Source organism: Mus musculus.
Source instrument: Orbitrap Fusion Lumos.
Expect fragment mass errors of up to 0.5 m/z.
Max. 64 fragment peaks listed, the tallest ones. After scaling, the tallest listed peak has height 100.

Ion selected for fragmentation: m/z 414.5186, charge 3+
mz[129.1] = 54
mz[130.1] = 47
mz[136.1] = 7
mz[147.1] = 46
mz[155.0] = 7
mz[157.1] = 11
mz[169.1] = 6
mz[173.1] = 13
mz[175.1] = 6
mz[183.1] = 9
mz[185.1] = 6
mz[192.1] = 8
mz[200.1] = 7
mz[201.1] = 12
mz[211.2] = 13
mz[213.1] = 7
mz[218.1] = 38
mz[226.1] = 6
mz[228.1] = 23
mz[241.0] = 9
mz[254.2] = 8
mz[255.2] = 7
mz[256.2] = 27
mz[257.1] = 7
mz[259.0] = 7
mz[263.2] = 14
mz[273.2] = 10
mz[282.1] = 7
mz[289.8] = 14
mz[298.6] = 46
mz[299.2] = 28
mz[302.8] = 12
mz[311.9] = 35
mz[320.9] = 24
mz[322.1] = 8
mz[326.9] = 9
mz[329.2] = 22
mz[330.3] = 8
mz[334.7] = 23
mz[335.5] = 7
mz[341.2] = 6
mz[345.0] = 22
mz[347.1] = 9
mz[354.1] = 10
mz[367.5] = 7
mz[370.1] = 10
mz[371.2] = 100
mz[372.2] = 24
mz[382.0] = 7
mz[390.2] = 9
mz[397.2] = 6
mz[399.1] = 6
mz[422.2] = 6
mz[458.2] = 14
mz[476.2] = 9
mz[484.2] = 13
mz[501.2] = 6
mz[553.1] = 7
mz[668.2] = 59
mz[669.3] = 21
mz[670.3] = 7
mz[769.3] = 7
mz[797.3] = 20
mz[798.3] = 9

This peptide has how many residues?
Length: 10 residues.

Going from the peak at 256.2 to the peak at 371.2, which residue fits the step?
Gap: 115.0 | Match: aspartate (D) | Residue mass: 115.0

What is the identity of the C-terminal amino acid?
Lysine (K)

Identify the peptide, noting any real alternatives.
1. RVDLS(+79.97)DEEAK	very strong

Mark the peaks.
129.1 a1 or y1-H2O, 147.1 y1, 200.1 y2-H2O, 201.1 y2-NH3, 218.1 y2, 228.1 a2, 256.2 b2, 329.2 y3-H2O, 334.7 b6-H3PO4^2+, 347.1 y3, 371.2 b3, 372.2 b3 13C, 399.1 b7-H3PO4^2+, 458.2 y4-H2O, 476.2 y4, 484.2 b4

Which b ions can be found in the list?
b2, b3 and b4.

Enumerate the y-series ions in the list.
y1, y2, y3 and y4.